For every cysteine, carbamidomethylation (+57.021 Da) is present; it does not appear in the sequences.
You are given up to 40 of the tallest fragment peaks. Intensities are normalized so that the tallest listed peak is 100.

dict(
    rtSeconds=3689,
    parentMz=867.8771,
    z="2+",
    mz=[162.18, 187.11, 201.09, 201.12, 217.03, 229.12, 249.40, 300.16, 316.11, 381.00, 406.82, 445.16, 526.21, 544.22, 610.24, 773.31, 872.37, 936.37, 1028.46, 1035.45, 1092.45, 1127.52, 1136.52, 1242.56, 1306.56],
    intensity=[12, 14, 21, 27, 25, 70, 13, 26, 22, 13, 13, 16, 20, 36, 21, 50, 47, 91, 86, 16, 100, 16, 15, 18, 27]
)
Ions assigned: y4 at 610.24 | y5 at 773.31 | y6 at 936.37 | y7 at 1035.45 | y8 at 1092.45 | y10 at 1306.56 | b2 at 229.12 | b3 at 300.16 | b5 at 544.22 | y6-CH4SO at 872.37 | y8-CH4SO at 1028.46 | y9-CH4SO at 1127.52 | y10-CH4SO at 1242.56 | b5-H2O at 526.21 | a2 at 201.12 | internal EA at 201.09 | internal AED at 316.11 | internal EAED at 445.16
Possible peptides: {"VEAEDVGVYYCM(+15.99)QR": 0.99}
Elemental formula: C73H111N19O26S2
Calculated monoisotopic mass: 1733.7389 Da
Precursor error: +0.4 ppm
Bond coverage: 9 of 13
Protein match: Immunoglobulin kappa variable 2-40 (IGKV2-40, A0A087WW87)

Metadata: The sample was sourced from Homo sapiens. Recorded for this sample: material: wound fluid; clinical group: fingertip amputation wound; treatment: silicone finger cap. Digestion enzyme: trypsin. Instrument | Q Exactive HF.